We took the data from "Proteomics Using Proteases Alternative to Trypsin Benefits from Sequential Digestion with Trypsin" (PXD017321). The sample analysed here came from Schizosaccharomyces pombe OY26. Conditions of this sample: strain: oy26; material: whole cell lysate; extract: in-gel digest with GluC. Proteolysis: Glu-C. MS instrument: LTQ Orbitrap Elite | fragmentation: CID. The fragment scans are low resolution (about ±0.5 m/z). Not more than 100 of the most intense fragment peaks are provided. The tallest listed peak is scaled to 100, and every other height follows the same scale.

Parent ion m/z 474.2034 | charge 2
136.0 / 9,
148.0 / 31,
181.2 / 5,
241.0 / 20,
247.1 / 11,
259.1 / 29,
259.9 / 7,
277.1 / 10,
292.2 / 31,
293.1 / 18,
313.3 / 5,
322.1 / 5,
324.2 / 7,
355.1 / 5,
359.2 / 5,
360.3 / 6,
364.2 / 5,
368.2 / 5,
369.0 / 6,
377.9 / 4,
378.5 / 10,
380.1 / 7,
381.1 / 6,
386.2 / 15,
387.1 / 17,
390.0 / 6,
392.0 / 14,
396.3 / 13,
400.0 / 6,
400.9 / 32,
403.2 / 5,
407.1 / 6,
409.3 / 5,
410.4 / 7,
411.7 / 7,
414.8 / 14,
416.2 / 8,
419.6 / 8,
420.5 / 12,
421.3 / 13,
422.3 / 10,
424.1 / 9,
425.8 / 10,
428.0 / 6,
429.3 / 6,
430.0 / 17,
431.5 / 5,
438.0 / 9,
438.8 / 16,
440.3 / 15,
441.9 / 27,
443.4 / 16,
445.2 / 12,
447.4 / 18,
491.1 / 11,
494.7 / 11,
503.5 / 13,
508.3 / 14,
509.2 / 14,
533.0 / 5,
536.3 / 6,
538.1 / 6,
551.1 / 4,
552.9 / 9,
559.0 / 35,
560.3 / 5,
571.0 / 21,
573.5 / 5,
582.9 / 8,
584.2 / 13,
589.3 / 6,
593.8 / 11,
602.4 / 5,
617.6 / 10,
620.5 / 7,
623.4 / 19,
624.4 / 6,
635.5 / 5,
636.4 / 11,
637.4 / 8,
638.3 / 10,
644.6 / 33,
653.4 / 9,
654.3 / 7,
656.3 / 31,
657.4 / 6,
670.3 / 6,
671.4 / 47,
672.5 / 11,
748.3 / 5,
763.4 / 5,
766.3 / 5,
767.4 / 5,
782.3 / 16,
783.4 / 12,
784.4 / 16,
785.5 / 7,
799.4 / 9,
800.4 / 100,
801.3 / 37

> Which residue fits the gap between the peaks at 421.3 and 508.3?
A difference of 87.0 is observed; it matches serine (S), residue mass 87.0.

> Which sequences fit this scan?
YKESYEE (prob. 99%)

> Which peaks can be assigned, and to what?
| m/z | ion |
|---|---|
| 148.0 | y_1 |
| 277.1 | y_2 |
| 440.3 | y_3 |
| 656.3 | y_5 |
| 784.4 | y_6 |
| 292.2 | b_2 |
| 421.3 | b_3 |
| 508.3 | b_4 |
| 671.4 | b_5 |
| 800.4 | b_6 |
| 400.9 | b_6 2+ |
| 259.1 | y_2-H2O |
| 509.2 | y_4-H2O |
| 638.3 | y_5-H2O |
| 766.3 | y_6-H2O |
| 767.4 | y_6-NH3 |
| 403.2 | b_3-H2O |
| 782.3 | b_6-H2O |
| 657.4 | y_5 iso1 |
| 672.5 | b_5 iso1 |
| 785.5 | y_6 iso1 |
| 801.3 | b_6 iso1 |

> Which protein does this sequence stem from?
H/ACA ribonucleoprotein complex subunit nhp2 (nhp2, Q9P7H0), residues 138 to 144.

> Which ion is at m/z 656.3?
What appears at m/z 656.3 is y_5, namely the last 5 residues (ESYEE), charge 1+.

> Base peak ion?
m/z 800.4 is identified as b_6, representing the first 6 residues (YKESYE), charge 1+.

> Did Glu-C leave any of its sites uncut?
missed=2; after E3 and E6.